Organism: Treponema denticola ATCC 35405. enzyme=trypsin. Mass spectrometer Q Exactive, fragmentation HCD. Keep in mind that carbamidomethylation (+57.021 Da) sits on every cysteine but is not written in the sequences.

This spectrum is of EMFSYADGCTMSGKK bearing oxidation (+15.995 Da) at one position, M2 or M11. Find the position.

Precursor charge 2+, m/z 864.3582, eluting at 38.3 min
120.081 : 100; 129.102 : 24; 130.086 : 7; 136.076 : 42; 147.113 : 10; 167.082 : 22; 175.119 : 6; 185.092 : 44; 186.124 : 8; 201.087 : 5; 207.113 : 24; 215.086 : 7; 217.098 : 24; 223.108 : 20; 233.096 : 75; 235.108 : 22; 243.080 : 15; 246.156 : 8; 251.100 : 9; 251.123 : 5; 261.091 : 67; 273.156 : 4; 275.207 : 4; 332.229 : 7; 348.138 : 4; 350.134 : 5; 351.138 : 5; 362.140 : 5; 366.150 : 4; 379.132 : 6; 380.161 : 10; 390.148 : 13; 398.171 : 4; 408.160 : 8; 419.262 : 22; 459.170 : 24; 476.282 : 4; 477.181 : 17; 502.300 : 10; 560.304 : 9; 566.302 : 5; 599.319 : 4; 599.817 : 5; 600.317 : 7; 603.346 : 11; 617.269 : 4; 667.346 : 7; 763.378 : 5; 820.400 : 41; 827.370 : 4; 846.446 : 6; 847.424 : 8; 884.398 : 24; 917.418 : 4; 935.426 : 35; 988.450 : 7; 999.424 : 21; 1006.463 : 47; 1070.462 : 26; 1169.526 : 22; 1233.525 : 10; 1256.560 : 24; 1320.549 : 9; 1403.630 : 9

The peptide is EMFSYADGCTM(ox)SGKK; the site is M11. On the basis of b2 at 261.091, y8 at 884.398 and y10 at 1070.462, the site that fits is M11, not M2.

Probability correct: 99%
Peak labels: F immonium 120.081 | a2 233.096 | b2 261.091 | y10-CH4SO 1006.463 | Y immonium 136.076 | y8-CH4SO 820.400 | y9-CH4SO 935.426 | y10 1070.462 | y12-CH4SO 1256.560 | y8 884.398 | internal FS-H2O 217.098 | y1-H2O 129.102 | internal FS-CO 207.113 | internal FS 235.108 | y11-CH4SO 1169.526 | y4 419.262 | y9 999.424 | b4-H2O 477.181 | b2-H2O 243.080 | b3-H2O 390.148 | y6-CH4SO 603.346 | y11 1233.525 | a3 380.161 | y5-CH4SO 502.300 | y1 147.113 | y13-CH4SO 1403.630 | y12 1320.549 | internal GK 186.124 | b3 408.160 | y6 667.346 | y3 332.229 | y1-NH3 130.086 | y5 566.302 | internal YAD 350.134 | y7-CH4SO 763.378 | internal SGK 273.156 | internal MFS-H2O 348.138 | y7 827.370 | internal MFS 366.150 | internal FSY 398.171 | y2 275.207 | y11^2+ 617.269